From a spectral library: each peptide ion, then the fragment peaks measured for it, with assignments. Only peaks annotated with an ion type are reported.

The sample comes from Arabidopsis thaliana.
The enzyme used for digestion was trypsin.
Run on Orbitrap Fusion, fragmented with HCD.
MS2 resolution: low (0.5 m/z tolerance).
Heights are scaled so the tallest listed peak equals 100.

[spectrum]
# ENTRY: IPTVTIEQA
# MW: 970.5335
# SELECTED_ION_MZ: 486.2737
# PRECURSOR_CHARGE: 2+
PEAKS
201.01(100) "y2-NH3"
218.09(12) "y2"
294.13(21) "b3-H2O"
312.08(66) "b3"
330.09(21) "y3-NH3"
411.18(17) "b4"
484.26(13) "a5"
494.30(54) "b5-H2O"
512.23(35) "b5"
625.31(44) "b6"
754.44(26) "b7"
Confidence: 99%